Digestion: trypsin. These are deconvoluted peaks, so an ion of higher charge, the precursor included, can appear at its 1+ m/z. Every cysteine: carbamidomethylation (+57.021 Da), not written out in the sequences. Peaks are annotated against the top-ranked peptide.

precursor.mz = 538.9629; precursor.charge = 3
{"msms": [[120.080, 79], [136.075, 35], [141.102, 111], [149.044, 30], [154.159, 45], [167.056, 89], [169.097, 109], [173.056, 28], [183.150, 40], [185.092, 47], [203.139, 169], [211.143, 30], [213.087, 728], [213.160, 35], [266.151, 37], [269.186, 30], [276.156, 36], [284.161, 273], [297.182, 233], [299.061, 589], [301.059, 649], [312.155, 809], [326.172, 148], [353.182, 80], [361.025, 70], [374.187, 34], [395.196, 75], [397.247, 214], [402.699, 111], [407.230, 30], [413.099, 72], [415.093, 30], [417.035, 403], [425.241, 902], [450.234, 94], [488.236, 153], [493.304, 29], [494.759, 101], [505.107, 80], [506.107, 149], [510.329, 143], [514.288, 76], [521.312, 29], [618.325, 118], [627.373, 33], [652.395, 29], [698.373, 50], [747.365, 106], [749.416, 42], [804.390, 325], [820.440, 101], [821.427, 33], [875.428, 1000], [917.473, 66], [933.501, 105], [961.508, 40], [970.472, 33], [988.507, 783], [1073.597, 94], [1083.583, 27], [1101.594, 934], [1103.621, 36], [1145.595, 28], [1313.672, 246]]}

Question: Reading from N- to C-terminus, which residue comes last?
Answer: Alanine, written A.

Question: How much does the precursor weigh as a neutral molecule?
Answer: Taking the proton mass 1.00728 off the m/z and then multiplying by 3 gives 1613.867 Da.

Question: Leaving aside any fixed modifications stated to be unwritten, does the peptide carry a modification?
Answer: No, none to report.

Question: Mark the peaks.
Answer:
ion	m/z
y2+ +IA	203.14
y5+ +PDV	514.29
y6+ +L	627.37
b2+ +AP	169.10
b3+ +P	266.15
b4+ +S	353.18
b5+ +P	450.23
b7+ +PA	618.33
b8+ +E	747.37
b9+ +G	804.39
b10+ +A	875.43
b11+ +L	988.51
b12+ +L	1101.59
b14+ +PD	1313.67
b12-H2O+	1083.58
a2+	141.10
a12+	1073.60
internal-PDV	312.16
internal-LPD	326.17
internal-PPAE	395.20
internal-LPDV	425.24

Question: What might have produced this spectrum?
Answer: APPSPPAEGALLPDVIA
P(correct): 99%
Could also be: none

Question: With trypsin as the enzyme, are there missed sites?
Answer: Zero.

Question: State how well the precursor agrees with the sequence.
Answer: Compared with the calculated m/z (538.9628), the error amounts to +0.2 ppm.

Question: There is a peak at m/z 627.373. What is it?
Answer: Peak at m/z 627.373, assigned y6+: the last 6 residues (LPDVIA), charge 1+.